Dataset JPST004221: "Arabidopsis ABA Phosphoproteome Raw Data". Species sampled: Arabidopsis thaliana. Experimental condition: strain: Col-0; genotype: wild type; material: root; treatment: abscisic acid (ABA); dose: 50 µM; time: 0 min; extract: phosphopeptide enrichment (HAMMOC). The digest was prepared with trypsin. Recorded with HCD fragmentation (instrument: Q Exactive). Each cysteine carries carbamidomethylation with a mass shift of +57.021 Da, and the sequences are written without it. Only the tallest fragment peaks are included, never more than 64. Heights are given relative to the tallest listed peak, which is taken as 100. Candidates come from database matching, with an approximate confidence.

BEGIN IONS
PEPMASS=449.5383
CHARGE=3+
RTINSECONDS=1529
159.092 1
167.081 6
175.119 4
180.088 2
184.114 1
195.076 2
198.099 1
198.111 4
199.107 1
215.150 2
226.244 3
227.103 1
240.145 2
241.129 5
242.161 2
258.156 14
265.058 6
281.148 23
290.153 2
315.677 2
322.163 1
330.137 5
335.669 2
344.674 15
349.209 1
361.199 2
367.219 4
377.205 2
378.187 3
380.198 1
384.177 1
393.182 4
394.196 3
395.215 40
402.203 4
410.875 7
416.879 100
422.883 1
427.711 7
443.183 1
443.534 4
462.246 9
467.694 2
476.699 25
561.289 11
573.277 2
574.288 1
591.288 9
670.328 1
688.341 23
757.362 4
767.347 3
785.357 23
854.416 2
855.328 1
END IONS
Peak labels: 175.119 -> y1 +R; 361.199 -> y2 +W; 462.246 -> y3 +T; 591.288 -> y4 +E; 688.341 -> y5 +P; 344.674 -> y5++; 476.699 -> y7++ +PS(+79.97); 258.156 -> b2 +TR; 395.215 -> b3 +H; 198.111 -> b3++; 330.137 -> b5++ +PS(+79.97); 443.183 -> b7++ +PE; 573.277 -> y4-H2O; 670.328 -> y5-H2O; 335.669 -> y5-H2O++; 757.362 -> y6-H3PO4; 854.416 -> y7-H3PO4; 427.711 -> y7-H3PO4++; 467.694 -> y7-H2O++; 574.288 -> y9-H3PO4++; 240.145 -> b2-H2O; 241.129 -> b2-NH3; 377.205 -> b3-H2O; 378.187 -> b3-NH3; 561.289 -> b5-H3PO4; 281.148 -> b5-H3PO4++; 394.196 -> b7-H3PO4++; 367.219 -> a3; 416.879 -> parent-H3PO4+++; 443.534 -> parent-H2O+++; 199.107 -> internal PE-CO; 227.103 -> internal PE; 265.058 -> internal PS(+79.97); 159.092 -> immonium W
Hits:
- TRHPS(+79.97)PETWR	0.99
Mods: phosphorylation on S5
Theoretical neutral mass: 1345.5928 Da
Mass error: +0.2 ppm
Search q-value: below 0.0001
Order taken from the database: T1-R2, P4-S5